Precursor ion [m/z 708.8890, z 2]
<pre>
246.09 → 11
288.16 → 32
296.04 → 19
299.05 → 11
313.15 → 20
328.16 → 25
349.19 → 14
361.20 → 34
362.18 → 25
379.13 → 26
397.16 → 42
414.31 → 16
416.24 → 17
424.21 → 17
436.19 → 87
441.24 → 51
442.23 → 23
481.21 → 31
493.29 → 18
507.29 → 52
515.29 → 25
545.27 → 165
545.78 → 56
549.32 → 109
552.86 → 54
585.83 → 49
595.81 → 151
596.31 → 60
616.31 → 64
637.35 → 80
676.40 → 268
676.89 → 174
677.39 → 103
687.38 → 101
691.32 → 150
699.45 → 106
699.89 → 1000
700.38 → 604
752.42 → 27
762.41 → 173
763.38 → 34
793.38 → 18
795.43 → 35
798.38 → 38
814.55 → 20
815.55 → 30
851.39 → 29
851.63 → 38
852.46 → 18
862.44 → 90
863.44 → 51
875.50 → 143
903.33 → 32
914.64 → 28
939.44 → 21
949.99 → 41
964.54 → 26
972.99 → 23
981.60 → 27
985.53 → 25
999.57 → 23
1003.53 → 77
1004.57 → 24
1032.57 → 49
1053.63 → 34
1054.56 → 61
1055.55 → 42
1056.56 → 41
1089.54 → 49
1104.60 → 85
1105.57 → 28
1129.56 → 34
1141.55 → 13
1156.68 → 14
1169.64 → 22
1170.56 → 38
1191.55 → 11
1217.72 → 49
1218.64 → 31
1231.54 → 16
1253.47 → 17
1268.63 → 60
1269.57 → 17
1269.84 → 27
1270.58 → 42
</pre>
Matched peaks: y3 = 349.19, b4-17 = 397.16, y4 = 436.19, y5 = 549.32, y10(2+) = 552.86, b6-18 = 637.35, prec-18(2+) = 699.89, b7-17 = 752.42, y7 = 762.41, y7 M+1 = 763.38, b8-17 = 851.39, y8 = 875.50, b9-17 = 964.54, b9 = 981.60, y9-18 = 985.53, y9 = 1003.53, y9 M+1 = 1004.57, y10 = 1104.60, y10 M+1 = 1105.57, y11 = 1217.72, y11 M+1 = 1218.64, b12 = 1270.58
Plausible peptides:
1. QALTQINVLSSDK (confidence 99%)
Monoisotopic mass: 1415.7620 Da; Bonds covered: 9 of 12; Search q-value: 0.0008; Source protein: Beta sliding clamp (BAE27_15090, A0A1E7YIX2); Observed mass: 1415.763 Da; Order not shown by the fragments: Q1-A2, N7-V8, S11-D12

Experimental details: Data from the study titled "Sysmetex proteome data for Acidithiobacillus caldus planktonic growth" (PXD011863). Origin (species): Acidithiobacillus caldus. Conditions of this sample: material: planktonic cells. Digestion of the proteins employed trypsin. Data were collected on LTQ Orbitrap Elite. Fragment m/z values are accurate only to about 0.5.